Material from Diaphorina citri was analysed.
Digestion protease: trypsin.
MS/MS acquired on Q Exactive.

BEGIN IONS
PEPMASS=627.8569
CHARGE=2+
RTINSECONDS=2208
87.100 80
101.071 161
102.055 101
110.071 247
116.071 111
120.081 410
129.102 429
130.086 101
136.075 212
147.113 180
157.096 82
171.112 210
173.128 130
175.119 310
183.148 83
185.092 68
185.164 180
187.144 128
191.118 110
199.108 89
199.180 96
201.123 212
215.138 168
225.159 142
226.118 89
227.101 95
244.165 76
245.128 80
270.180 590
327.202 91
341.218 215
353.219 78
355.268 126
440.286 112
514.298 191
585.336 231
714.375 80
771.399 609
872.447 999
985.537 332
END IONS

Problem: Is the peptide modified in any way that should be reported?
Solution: No.

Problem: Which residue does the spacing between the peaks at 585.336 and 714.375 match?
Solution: A residue mass of 129.043, that of glutamate (E), matches the observed gap of 129.039.

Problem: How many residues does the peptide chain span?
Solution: 12 residues in total.

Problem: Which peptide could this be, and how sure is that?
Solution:
#1 LGVITGEAPIER (99%)

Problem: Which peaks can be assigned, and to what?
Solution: y8 at 872.447, y7 at 771.399, b3 at 270.180, internal-GV-CO at 129.102, y9 at 985.537, y1 at 175.119, y5 at 585.336, b2 at 171.112, y4 at 514.298, internal-IT at 215.138, internal-IT-CO at 187.144, immonium E at 102.055, internal-GV at 157.096, y6 at 714.375

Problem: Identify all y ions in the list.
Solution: y1, y4, y5, y6, y7, y8 and y9.

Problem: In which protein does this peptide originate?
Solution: Proteasome subunit beta (LOC103507227, A0A1S3CXK7), residues 204 to 215.

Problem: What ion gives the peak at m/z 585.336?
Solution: The peak at m/z 585.336 is y5: the last 5 residues (APIER), charge 1+.